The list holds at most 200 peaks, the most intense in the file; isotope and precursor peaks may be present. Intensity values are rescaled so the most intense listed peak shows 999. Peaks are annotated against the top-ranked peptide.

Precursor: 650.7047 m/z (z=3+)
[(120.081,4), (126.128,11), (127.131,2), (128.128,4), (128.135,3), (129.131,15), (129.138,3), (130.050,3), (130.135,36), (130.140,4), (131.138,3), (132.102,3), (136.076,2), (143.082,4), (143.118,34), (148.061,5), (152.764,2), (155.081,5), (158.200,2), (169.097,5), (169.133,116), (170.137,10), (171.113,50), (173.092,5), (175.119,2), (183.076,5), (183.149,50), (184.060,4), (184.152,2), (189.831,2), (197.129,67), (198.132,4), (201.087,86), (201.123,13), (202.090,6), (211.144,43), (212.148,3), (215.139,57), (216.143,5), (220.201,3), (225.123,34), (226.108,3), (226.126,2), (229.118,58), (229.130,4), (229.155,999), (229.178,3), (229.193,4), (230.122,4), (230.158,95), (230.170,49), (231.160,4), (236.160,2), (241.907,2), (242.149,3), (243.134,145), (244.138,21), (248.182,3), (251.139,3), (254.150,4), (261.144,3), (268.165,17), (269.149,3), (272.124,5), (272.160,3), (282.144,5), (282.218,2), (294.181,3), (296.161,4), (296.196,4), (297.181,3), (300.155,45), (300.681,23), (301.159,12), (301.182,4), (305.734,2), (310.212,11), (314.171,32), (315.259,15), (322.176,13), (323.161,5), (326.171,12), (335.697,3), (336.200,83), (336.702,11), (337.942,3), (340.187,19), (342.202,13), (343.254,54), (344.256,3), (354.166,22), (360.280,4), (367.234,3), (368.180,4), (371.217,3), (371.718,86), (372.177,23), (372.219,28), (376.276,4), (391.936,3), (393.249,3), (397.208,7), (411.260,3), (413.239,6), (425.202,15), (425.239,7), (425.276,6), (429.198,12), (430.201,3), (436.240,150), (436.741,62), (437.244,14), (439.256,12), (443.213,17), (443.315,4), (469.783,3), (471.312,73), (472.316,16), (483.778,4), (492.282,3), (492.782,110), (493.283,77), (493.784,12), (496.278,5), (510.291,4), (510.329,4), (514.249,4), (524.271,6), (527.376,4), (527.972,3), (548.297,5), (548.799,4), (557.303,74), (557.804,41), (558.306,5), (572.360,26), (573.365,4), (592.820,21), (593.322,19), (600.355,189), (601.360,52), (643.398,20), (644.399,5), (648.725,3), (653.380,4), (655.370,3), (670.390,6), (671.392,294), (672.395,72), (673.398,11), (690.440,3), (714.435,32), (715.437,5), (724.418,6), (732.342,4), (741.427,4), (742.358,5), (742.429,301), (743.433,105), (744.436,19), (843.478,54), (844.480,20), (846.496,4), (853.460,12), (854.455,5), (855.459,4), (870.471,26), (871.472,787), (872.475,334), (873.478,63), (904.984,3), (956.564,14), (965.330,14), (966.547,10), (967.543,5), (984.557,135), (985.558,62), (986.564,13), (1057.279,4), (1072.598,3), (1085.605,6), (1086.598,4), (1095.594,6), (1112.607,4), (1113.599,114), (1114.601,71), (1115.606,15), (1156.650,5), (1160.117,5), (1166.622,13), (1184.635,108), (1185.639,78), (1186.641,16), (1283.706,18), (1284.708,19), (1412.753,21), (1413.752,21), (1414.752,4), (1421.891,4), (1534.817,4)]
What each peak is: {"132.102": "y1", "229.155": "y2", "425.276": "y4", "966.547": "y9", "343.254": "b1", "471.312": "b2", "600.355": "b3", "671.392": "b4", "742.429": "b5", "871.472": "b6", "984.557": "b7", "1113.599": "b8", "1184.635": "b9", "1283.706": "b10", "1412.753": "b11", "211.144": "y2-H2O", "310.212": "y3-H2O", "653.380": "b4-H2O", "724.418": "b5-H2O", "853.460": "b6-H2O", "1095.594": "b8-H2O", "1166.622": "b9-H2O", "315.259": "a1", "443.315": "a2", "572.360": "a3", "643.398": "a4", "714.435": "a5", "843.478": "a6", "956.564": "a7", "1085.605": "a8", "143.082": "AA internal", "143.118": "AV-CO internal", "169.133": "PV-CO internal", "171.113": "AV internal", "173.092": "EA-CO internal", "183.076": "EA-H2O internal", "197.129": "PV internal", "201.087": "EA internal", "201.123": "VE-CO internal", "215.139": "EL-CO internal", "225.123": "EL-H2O internal", "229.118": "VE internal", "243.134": "EL internal", "272.124": "EAA internal", "282.144": "EAV-H2O internal", "294.181": "PVP internal", "296.161": "AEL-H2O internal", "300.155": "EAV internal", "314.171": "AEL internal", "322.176": "ELP-H2O internal", "340.187": "ELP internal", "342.202": "VEL internal", "354.166": "ELE-H2O internal", "372.177": "ELE internal", "413.239": "LEAV internal", "429.198": "EAVE internal", "439.256": "VELP internal", "443.213": "AELE internal", "230.170": "cleaved tag", "126.128": "tag reporter", "127.131": "tag reporter", "128.128": "tag reporter", "128.135": "tag reporter", "129.131": "tag reporter", "129.138": "tag reporter", "130.135": "tag reporter", "130.140": "tag reporter", "131.138": "tag reporter", "170.137": "PV-CO internal+i", "198.132": "PV internal+i", "202.090": "EA internal+i", "212.148": "y2-H2O+i", "216.143": "EL-CO internal+i", "226.126": "EL-H2O internal+i", "244.138": "EL internal+i", "301.159": "EAV internal+i", "344.256": "b1+i", "430.201": "EAVE internal+i", "472.316": "b2+i", "573.365": "a3+i", "601.360": "b3+i", "644.399": "a4+i", "672.395": "b4+i", "673.398": "b4+2i", "715.437": "a5+i", "743.433": "b5+i", "744.436": "b5+2i", "844.480": "a6+i", "854.455": "b6-H2O+i", "855.459": "b6-H2O+2i", "872.475": "b6+i", "873.478": "b6+2i", "967.543": "y9+i", "985.558": "b7+i", "986.564": "b7+2i", "1114.601": "b8+i", "1115.606": "b8+2i", "1185.639": "b9+i", "1186.641": "b9+2i", "1284.708": "b10+i", "1413.752": "b11+i", "1414.752": "b11+2i"}
Candidate: [TMT6plex]-LQEAAELEAVELPVPI, probability 99%
Modified residues: a TMT 6/10/11-plex tag on the N-terminus
Formula: C86[13C]4H149N18[15N]O28
Theoretical neutral mass: 1949.0924 Da
Intensity explained: 81%
Bond coverage: 14 of 15
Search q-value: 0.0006
Precursor neutral mass: 1949.092 Da
Termini: one end was not made by the enzyme
Stretches of unproven order: P13-V14

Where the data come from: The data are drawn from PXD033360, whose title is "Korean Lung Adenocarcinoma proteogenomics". The biological material was derived from Homo sapiens. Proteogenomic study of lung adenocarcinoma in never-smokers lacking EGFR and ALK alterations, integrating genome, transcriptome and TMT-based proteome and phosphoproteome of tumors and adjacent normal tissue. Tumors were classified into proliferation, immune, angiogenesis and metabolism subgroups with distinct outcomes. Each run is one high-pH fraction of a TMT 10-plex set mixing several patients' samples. Recorded for this sample: material: lung tissue; clinical group: never-smoker lung adenocarcinoma without EGFR or ALK alteration; extract: tryptic peptides, high-pH reversed-phase fraction, global proteome; fraction: 2. Proteins were proteolysed with trypsin. MS instrument: Q Exactive | fragmentation: HCD.